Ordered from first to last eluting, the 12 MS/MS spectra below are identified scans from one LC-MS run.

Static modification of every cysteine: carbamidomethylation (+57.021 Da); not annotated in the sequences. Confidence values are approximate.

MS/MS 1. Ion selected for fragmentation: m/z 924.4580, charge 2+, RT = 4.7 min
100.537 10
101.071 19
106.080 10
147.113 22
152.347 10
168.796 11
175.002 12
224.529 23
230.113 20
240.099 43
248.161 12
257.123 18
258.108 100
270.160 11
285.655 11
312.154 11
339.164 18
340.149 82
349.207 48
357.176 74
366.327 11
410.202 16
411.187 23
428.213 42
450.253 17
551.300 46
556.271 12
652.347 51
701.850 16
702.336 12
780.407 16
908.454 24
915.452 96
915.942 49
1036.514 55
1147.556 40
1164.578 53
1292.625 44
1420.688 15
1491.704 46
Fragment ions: 147.113 y1 +K, 248.161 y2 +T, 349.207 y3 +T, 450.253 y4 +T, 551.300 y5 +T, 652.347 y6 +T, 780.407 y7 +Q, 908.454 y8 +Q, 1036.514 y9 +Q, 1164.578 y10 +Q, 1292.625 y11 +Q, 1420.688 y12 +Q, 258.108 b2 +QE, 357.176 b3 +V, 428.213 b4 +A, 556.271 b5 +Q, 1147.556 y10-NH3, 701.850 y12-H2O^2, 702.336 y12-NH3^2, 240.099 b2-H2O, 339.164 b3-H2O, 340.149 b3-NH3, 410.202 b4-H2O, 411.187 b4-NH3, 101.071 a1, 230.113 a2, 915.452 prec-H2O^2, 915.942 prec-NH3^2, 257.123 int(QQ)
Ranked matches: {"QEVAQQQQQQTTTTTK": 0.99}
Modified residues: none
Monoisotopic mass: 1846.9021 Da
Share of listed intensity explained: 87%
Protein's organism: Dictyostelium discoideum
Residues the ladder does not order: Q1-E2

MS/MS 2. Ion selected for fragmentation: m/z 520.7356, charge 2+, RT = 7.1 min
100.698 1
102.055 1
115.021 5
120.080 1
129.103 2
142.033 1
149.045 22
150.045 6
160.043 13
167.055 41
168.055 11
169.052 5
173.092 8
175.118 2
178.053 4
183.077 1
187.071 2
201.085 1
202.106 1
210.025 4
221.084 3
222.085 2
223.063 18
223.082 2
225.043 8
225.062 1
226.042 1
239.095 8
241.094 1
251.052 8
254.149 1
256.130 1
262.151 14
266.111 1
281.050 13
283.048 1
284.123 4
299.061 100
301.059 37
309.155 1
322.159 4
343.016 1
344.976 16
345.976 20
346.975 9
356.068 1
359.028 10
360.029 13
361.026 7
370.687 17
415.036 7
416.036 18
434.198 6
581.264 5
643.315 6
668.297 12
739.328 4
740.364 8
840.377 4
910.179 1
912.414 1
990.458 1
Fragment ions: 175.118 y1 +R, 262.151 y2 +S, 434.198 y4 +GD, 581.264 y5 +F, 668.297 y6 +S, 739.328 y7 +A, 840.377 y8 +T, 201.085 b2 +EA, 183.077 b2-H2O, 284.123 b3-H2O, 102.055 a1, 173.092 a2, 120.080 F immonium
Ranked matches: {"EATASFGDSR": 0.90}
Modified residues: none
Monoisotopic mass: 1039.4571 Da
Share of listed intensity explained: 12%
Protein's organism: Dictyostelium discoideum
Residues the ladder does not order: E1-A2, G7-D8

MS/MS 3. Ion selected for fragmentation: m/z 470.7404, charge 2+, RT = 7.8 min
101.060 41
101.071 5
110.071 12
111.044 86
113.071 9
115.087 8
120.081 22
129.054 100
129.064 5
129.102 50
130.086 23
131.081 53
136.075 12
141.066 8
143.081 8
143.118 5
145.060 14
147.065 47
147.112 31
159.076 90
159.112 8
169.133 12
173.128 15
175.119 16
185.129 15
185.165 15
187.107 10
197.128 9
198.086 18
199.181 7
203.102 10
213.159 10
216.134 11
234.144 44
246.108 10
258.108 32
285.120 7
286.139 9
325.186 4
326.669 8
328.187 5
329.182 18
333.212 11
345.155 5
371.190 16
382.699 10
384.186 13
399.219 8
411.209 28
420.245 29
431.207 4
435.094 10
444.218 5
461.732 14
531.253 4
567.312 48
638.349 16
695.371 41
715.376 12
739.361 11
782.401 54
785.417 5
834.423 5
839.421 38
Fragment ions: 147.112 y1 +K, 234.144 y2 +S, 333.212 y3 +V, 420.245 y4 +S, 567.312 y5 +F, 638.349 y6 +A, 695.371 y7 +G, 782.401 y8 +S, 839.421 y9 +G, 159.076 b2 +TG, 246.108 b3 +S, 129.102 y1-H2O, 130.086 y1-NH3, 216.134 y2-H2O, 382.699 y8-H2O^2, 411.209 y9-H2O^2, 141.066 b2-H2O, 285.120 b4-H2O, 131.081 a2, 461.732 prec-H2O^2, 101.071 int(GA-CO), 129.064 int(GA), 145.060 int(GS), 159.112 int(SV-CO), 187.107 int(SV), 120.081 F immonium
Ranked matches: {"TGSGAFSVSK": 0.99}
Modified residues: none
Monoisotopic mass: 939.4662 Da
Share of listed intensity explained: 52%
Protein's organism: Dictyostelium discoideum
Residues the ladder does not order: none

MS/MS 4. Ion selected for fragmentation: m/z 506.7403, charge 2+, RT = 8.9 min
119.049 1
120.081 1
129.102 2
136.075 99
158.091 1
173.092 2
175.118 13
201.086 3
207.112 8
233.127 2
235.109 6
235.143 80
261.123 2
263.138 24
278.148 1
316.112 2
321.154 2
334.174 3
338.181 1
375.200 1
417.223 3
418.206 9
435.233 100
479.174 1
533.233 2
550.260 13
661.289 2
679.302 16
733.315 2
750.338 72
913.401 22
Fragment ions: 175.118 y1 +R, 338.181 y2 +Y, 435.233 y3 +P, 550.260 y4 +D, 679.302 y5 +E, 750.338 y6 +A, 913.401 y7 +Y, 263.138 b2 +VY, 334.174 b3 +A, 158.091 y1-NH3, 321.154 y2-NH3, 417.223 y3-H2O, 418.206 y3-NH3, 533.233 y4-NH3, 661.289 y5-H2O, 733.315 y6-NH3, 235.143 a2, 173.092 int(AE-CO), 201.086 int(AE), 207.112 int(YA-CO), 233.127 int(PY-CO), 235.109 int(YA), 261.123 int(PY), 316.112 int(AED), 479.174 int(YAED), 136.075 Y immonium
Ranked matches: {"VYAEDPYR": 0.99}
Modified residues: none
Monoisotopic mass: 1011.4662 Da
Share of listed intensity explained: 99%
Protein's organism: Dictyostelium discoideum
Residues the ladder does not order: none

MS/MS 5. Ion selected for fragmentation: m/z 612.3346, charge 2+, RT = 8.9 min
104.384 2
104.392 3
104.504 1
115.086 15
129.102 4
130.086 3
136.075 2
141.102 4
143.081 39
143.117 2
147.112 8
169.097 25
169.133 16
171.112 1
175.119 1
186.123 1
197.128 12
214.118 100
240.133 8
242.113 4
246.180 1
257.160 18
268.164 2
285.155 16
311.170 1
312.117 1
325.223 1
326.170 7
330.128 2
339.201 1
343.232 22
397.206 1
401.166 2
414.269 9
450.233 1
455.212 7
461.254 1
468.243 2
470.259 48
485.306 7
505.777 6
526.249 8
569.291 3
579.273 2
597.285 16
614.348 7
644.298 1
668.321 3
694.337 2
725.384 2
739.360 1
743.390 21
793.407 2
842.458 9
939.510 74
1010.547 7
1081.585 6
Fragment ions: 147.112 y1 +K, 246.180 y2 +V, 343.232 y3 +P, 414.269 y4 +A, 485.306 y5 +A, 614.348 y6 +E, 743.390 y7 +E, 842.458 y8 +V, 939.510 y9 +P, 470.259 y9^2, 1010.547 y10 +A, 505.777 y10^2, 1081.585 y11 +A, 143.081 b2 +AA, 214.118 b3 +A, 285.155 b4 +A, 739.360 b8, 129.102 y1-H2O, 130.086 y1-NH3, 325.223 y3-H2O, 725.384 y7-H2O, 461.254 y9-H2O^2, 115.086 a2, 186.123 a3, 257.160 a4, 141.102 int(AP-CO), 169.097 int(AP), 169.133 int(PV-CO), 197.128 int(PV), 240.133 int(AAP), 268.164 int(APV), 311.170 int(AAAP), 312.117 int(EEA-H2O), 326.170 int(PVE), 330.128 int(EEA), 339.201 int(AAPV), 397.206 int(APVE), 401.166 int(EEAA), 455.212 int(PVEE), 526.249 int(PVEEA), 597.285 int(PVEEAA)
Ranked matches: {"AAAAPVEEAAPVK": 0.99}
Modified residues: none
Monoisotopic mass: 1222.6558 Da
Share of listed intensity explained: 94%
Protein's organism: Dictyostelium discoideum
Residues the ladder does not order: none

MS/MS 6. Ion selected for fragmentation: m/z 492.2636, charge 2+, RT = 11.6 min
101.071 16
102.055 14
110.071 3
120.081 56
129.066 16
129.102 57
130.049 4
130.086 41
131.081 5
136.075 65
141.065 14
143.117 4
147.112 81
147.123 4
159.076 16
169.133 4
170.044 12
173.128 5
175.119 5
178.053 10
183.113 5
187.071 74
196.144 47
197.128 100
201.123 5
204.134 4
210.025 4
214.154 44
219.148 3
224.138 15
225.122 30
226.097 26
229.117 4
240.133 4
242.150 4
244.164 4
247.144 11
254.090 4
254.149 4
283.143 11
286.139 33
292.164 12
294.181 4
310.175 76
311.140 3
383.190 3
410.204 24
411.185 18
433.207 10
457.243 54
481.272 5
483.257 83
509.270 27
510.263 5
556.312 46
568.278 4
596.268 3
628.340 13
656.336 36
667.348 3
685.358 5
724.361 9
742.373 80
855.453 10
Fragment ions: 147.112 y1 +K, 310.175 y2 +Y, 457.243 y3 +F, 556.312 y4 +V, 685.358 y5 +E, 742.373 y6 +G, 855.453 y7 +L, 242.150 b2 +QL, 129.102 y1-H2O, 130.086 y1-NH3, 292.164 y2-H2O, 667.348 y5-H2O, 724.361 y6-H2O, 224.138 b2-H2O, 225.122 b2-NH3, 410.204 b4-H2O, 411.185 b4-NH3, 509.270 b5-H2O, 656.336 b6-H2O, 101.071 a1, 214.154 a2, 483.257 prec-H2O^2, 159.076 int(GE-CO), 187.071 int(GE), 201.123 int(EV-CO), 219.148 int(VF-CO), 229.117 int(EV), 247.144 int(VF), 283.143 int(FY-CO), 286.139 int(GEV), 311.140 int(FY), 433.207 int(GEVF), 102.055 E immonium, 120.081 F immonium, 136.075 Y immonium
Ranked matches: {"QLGEVFYK": 0.99}
Modified residues: none
Monoisotopic mass: 982.5124 Da
Share of listed intensity explained: 77%
Residues the ladder does not order: none

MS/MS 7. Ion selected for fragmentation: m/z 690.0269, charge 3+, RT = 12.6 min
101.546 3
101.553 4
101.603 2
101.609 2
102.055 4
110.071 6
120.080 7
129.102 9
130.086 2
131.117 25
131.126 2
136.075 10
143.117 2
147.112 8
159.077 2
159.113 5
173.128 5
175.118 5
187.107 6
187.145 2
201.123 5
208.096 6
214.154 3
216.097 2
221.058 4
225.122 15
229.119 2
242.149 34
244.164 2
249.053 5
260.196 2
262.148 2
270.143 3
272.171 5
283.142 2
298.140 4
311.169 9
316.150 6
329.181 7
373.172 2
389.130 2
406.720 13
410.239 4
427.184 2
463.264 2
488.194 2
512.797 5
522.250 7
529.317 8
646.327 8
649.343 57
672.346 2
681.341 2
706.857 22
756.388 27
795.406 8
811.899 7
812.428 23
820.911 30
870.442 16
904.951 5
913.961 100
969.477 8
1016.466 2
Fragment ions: 175.118 y1 +R, 272.171 y2 +P, 529.317 y4 +TR, 812.428 y7 +PGE, 406.720 y7^2, 463.264 y8^2 +I, 512.797 y9^2 +V, 649.343 y12^2 +GSE, 706.857 y13^2 +D, 756.388 y14^2 +V, 820.911 y15^2 +E, 870.442 y16^2 +V, 913.961 y17^2 +S, 242.149 b2 +LQ, 329.181 b3 +S, 795.406 y7-NH3, 811.899 y15-H2O^2, 904.951 y17-H2O^2, 969.477 y18-NH3^2, 225.122 b2-NH3, 311.169 b3-H2O, 410.239 b4-H2O, 214.154 a2, 159.113 int(SV-CO), 187.107 int(SV), 201.123 int(VE-CO), 216.097 int(QS), 229.119 int(VE), 298.140 int(SVE-H2O), 316.150 int(SVE), 373.172 int(GSEV), 389.130 int(DGSE), 102.055 E immonium
Ranked matches: {"LQSVEVDGSEVIPGETRPR": 0.99}
Modified residues: none
Monoisotopic mass: 2067.0596 Da
Share of listed intensity explained: 76%
Protein's organism: Dictyostelium discoideum
Residues the ladder does not order: L1-Q2, G8-E10, P13-E15, T16-R17

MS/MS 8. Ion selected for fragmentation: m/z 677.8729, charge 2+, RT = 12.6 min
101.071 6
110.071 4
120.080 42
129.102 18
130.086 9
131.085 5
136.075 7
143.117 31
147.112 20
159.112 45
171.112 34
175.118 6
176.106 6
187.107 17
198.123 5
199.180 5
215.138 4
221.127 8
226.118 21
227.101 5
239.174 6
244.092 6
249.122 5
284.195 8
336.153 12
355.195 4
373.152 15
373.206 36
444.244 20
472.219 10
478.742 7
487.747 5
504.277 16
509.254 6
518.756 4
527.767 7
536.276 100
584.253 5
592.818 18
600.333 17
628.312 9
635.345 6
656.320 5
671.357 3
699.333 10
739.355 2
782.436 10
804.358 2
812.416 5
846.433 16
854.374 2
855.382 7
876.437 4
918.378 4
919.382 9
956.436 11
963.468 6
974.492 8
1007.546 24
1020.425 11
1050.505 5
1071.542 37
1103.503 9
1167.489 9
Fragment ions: 147.112 y1 +K, 373.206 y3 +PE, 444.244 y4 +A, 600.333 y6 +GV, 846.433 y8 +M(+15.99)V, 974.492 y9 +Q, 487.747 y9^2, 1071.542 y10 +P, 536.276 y10^2, 592.818 y11^2 +L, 171.112 b2 +GI, 284.195 b3 +L, 129.102 y1-H2O, 130.086 y1-NH3, 355.195 y3-H2O, 782.436 y8-CH4SO, 478.742 y9-H2O^2, 1007.546 y10-CH4SO, 504.277 y10-CH4SO^2, 527.767 y10-NH3^2, 143.117 a2, 198.123 int(PQ-CO), 226.118 int(PQ), 227.101 int(PE), 373.152 int(PQM(+15.99)), 472.219 int(PQM(+15.99)V), 628.312 int(PQM(+15.99)VGV), 101.071 Q immonium
Ranked matches: {"GILPQM(+15.99)VGVAPEK": 0.99}
Modified residues: oxidation on M6
Monoisotopic mass: 1353.7326 Da
Share of listed intensity explained: 63%
Protein's organism: Dictyostelium discoideum
Residues the ladder does not order: G1-I2, M6-V7, G8-V9, P11-E12

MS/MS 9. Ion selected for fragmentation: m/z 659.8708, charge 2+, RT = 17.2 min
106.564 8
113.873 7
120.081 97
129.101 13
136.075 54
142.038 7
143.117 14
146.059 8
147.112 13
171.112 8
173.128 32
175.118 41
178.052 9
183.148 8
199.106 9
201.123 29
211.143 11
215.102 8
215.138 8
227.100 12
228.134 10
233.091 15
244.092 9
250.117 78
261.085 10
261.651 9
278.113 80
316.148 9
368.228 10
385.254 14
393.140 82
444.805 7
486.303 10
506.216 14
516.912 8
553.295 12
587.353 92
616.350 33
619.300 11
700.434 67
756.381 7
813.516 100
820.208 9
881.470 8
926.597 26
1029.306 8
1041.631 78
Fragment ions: 175.118 y1 +R, 385.254 y3 +PL, 486.303 y4 +T, 587.353 y5 +T, 700.434 y6 +I, 813.516 y7 +L, 926.597 y8 +I, 1041.631 y9 +D, 278.113 b2 +NY, 393.140 b3 +D, 506.216 b4 +I, 619.300 b5 +L, 368.228 y3-NH3, 261.085 b2-NH3, 250.117 a2, 171.112 int(TP-CO), 183.148 int(PL-CO), 199.106 int(TP), 211.143 int(PL), 215.138 int(IT), 136.075 Y immonium
Ranked matches: {"NYDILITTPLR": 0.99}
Modified residues: none
Monoisotopic mass: 1317.7293 Da
Share of listed intensity explained: 67%
Protein's organism: Dictyostelium discoideum
Residues the ladder does not order: N1-Y2, P9-L10

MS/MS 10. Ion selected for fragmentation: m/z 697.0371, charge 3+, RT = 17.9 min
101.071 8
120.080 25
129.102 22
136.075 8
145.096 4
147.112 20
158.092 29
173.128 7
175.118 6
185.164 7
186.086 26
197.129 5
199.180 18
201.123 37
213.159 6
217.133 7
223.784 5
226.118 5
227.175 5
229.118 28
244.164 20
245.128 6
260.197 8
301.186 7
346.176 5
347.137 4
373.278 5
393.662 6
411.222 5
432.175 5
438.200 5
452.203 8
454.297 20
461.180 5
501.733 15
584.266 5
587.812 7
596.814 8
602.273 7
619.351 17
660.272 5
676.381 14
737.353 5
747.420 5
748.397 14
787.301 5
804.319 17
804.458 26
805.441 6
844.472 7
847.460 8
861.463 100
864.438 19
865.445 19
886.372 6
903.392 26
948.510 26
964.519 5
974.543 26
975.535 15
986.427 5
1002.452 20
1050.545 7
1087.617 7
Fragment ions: 147.112 y1 +K, 260.197 y2 +L, 373.278 y3 +L, 676.381 y6 +TSD, 747.420 y7 +A, 861.463 y9 +GG, 974.543 y10 +I, 1087.617 y11 +L, 186.086 b2 +NA, 461.180 b4 +QM(+15.99), 660.272 b6 +AQ, 804.319 b8 +SG, 903.392 b9 +V, 1002.452 b10 +V, 129.102 y1-H2O, 787.301 b8-NH3, 886.372 b9-NH3, 158.092 a2, 185.164 int(VL-CO), 199.180 int(LI-CO), 213.159 int(VL), 227.175 int(LI), 229.118 int(DL), 347.137 int(AQM(+15.99)), 101.071 Q immonium
Ranked matches: {"NAQM(+15.99)AQSGVVLIGGATSDLLK": 0.99}
Modified residues: oxidation on M4
Monoisotopic mass: 2088.0885 Da
Share of listed intensity explained: 50%
Protein's organism: Dictyostelium discoideum
Residues the ladder does not order: N1-A2, Q3-M4, A5-Q6, S7-G8, T16-D18
Likely co-fragmented peptide: VTPFTVEPISFR, 2+, precursor 696.88. Ions: 175.118 y1, 201.123 b2, 619.351 y5, 748.397 y6, 847.460 y7, 948.510 y8

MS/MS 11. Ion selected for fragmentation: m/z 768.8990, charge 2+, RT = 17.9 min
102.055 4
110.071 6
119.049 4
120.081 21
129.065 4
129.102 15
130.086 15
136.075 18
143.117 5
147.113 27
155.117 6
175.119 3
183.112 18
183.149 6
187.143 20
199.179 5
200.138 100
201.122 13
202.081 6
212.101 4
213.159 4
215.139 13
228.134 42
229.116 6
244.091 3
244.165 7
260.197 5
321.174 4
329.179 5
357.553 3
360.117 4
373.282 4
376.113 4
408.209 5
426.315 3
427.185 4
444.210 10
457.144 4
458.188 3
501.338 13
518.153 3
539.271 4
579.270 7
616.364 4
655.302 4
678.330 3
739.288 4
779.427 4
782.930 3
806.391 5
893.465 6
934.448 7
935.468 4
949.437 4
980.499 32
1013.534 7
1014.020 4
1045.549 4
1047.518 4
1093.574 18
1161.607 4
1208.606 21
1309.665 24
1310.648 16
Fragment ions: 147.113 y1 +K, 260.197 y2 +I, 373.282 y3 +L, 501.338 y4 +Q, 616.364 y5 +D, 779.427 y6 +Y, 893.465 y7 +N, 980.499 y8 +S, 1093.574 y9 +L, 1208.606 y10 +D, 1309.665 y11 +T, 228.134 b2 +NL, 329.179 b3 +T, 444.210 b4 +D, 129.102 y1-H2O, 130.086 y1-NH3, 427.185 b4-NH3, 200.138 a2, 183.112 int(LS-H2O), 187.143 int(LT-CO), 201.122 int(LS), 202.081 int(SN), 215.139 int(LT), 229.116 int(DL), 244.091 int(DQ), 136.075 Y immonium
Ranked matches: {"NLTDLSNYDQLIK": 0.99}
Modified residues: none
Monoisotopic mass: 1535.7831 Da
Share of listed intensity explained: 69%
Protein's organism: Dictyostelium discoideum
Residues the ladder does not order: N1-L2

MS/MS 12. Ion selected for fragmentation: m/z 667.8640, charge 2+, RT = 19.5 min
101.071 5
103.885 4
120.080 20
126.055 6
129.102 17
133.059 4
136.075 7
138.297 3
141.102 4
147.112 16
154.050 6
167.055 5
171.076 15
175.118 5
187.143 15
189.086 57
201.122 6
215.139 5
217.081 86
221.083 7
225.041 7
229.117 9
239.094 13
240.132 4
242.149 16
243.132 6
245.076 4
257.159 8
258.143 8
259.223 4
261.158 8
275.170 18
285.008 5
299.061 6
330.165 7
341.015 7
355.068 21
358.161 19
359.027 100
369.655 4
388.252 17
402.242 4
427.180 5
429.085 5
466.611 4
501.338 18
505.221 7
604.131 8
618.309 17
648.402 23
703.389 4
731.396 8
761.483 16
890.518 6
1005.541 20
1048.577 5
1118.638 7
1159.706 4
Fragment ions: 147.112 y1 +K, 275.170 y2 +Q, 388.252 y3 +I, 501.338 y4 +L, 648.402 y5 +F, 761.483 y6 +L, 890.518 y7 +E, 1005.541 y8 +D, 1118.638 y9 +L, 217.081 b2 +SE, 330.165 b3 +L, 129.102 y1-H2O, 257.159 y2-H2O, 258.143 y2-NH3, 427.180 b4-H2O, 189.086 a2, 201.122 int(LD-CO), 215.139 int(EL-CO), 229.117 int(LD), 242.149 int(IQ), 243.132 int(EL), 245.076 int(DE), 261.158 int(LF), 358.161 int(ELD), 101.071 Q immonium, 120.080 F immonium
Ranked matches: {"SELDELFLIQK": 0.99}
Modified residues: none
Monoisotopic mass: 1333.7129 Da
Share of listed intensity explained: 57%
Protein's organism: Dictyostelium discoideum
Residues the ladder does not order: S1-E2

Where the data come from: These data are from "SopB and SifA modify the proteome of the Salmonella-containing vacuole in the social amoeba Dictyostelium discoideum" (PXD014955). The study's record names Dictyostelium discoideum and Salmonella enterica subsp. enterica serovar Typhimurium str. 14028S. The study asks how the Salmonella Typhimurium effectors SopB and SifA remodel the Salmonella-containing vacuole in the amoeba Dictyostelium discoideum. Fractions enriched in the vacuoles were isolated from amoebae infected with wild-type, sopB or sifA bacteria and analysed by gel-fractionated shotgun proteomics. Vacuole-enriched fractions run on NuPAGE 4-12% gel, each lane cut into 10 slices, reduced, alkylated, in-gel trypsin digestion, C18 desalting; nano-LC (EASY-nLC 1000, 15 cm C18, 30 min gradient) on Q Exactive Plus, DDA top-10 HCD. Recorded for this sample: fraction: gel slice 4. Enzyme: trypsin. Precursor fragmentation: HCD.